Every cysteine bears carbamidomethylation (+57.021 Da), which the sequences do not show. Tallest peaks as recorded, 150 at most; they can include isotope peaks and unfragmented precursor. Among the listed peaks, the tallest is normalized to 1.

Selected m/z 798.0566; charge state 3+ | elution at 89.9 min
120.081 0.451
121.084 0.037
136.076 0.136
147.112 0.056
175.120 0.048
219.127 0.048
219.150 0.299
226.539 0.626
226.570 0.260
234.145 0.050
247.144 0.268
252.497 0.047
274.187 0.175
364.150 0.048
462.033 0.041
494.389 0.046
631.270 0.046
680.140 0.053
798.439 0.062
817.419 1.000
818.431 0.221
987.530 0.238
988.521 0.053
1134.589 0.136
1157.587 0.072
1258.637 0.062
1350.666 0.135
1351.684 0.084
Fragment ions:
  147.112 y1
  234.145 y2
  1157.587 y11
  1258.637 y12
  247.144 b2
  219.150 a2
  120.081 F immonium
  136.076 Y immonium
  121.084 F immonium 13C
Best match: VFYMEGFFLTHGSESALELSK
Chance of being right: 0.90
Alternatives: none
Modified residues: none; Intensity explained: 30%; Cleavages seen: 5 of 20; Protein: Adenosine kinase (FOMPIDRAFT_1024210, S8E7N0); Protein positions: 158-178; Measured neutral mass: 2391.148 Da
Looks chimeric with: FVSEFGIPSFPDVR [z=2] - y1 175.120, y2 274.187, y7 817.419, y9 987.530, y10 1134.589, y12 1350.666

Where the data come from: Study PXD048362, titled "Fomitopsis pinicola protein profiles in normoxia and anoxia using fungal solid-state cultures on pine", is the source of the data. The sample was obtained from Fomitopsis pinicola. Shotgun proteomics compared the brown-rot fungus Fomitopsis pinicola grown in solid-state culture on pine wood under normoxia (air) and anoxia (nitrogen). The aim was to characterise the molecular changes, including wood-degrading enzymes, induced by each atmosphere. Digest: trypsin. Spectra were acquired on Orbitrap Exploris 480.